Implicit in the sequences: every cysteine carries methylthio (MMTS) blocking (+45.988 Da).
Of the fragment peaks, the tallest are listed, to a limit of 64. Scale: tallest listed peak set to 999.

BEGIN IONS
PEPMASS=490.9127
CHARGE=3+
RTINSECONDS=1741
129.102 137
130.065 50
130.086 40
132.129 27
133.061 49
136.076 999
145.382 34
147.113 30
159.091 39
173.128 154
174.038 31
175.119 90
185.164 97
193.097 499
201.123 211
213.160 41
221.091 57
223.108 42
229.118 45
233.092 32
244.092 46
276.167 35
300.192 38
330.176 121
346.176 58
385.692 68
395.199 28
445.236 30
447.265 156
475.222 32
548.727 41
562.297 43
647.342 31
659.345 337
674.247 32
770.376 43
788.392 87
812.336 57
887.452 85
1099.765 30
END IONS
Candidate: GYYSLVEPDGSKR
Confidence: secure, 99%
Modified residues: none
Elemental formula: C65H99N17O22
Calculated monoisotopic mass: 1469.7151 Da
Share of listed intensity explained: 77%
Bond coverage: 7 of 12
Observed mass: 1469.716 Da
Stretches of unproven order: G1-Y2, Y3-L5, G10-K12
Explained peaks:
mz,ion
175.119,y1
447.265,y4
562.297,y5
659.345,y6
330.176,y6^2
788.392,y7
887.452,y8
221.091,b2
770.376,y7-H2O
385.692,y7-H2O^2
193.097,a2
173.128,SL-CO internal
185.164,LV-CO internal
201.123,SL internal
213.160,LV internal
229.118,VE internal
300.192,SLV internal
136.076,immonium Y

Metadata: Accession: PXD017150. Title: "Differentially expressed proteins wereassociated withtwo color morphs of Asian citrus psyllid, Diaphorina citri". Species sampled: Diaphorina citri. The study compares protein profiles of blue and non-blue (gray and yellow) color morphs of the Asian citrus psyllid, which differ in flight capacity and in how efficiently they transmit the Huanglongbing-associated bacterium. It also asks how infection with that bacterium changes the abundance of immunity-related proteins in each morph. Protein digestion was performed with trypsin. Recorded on Q Exactive.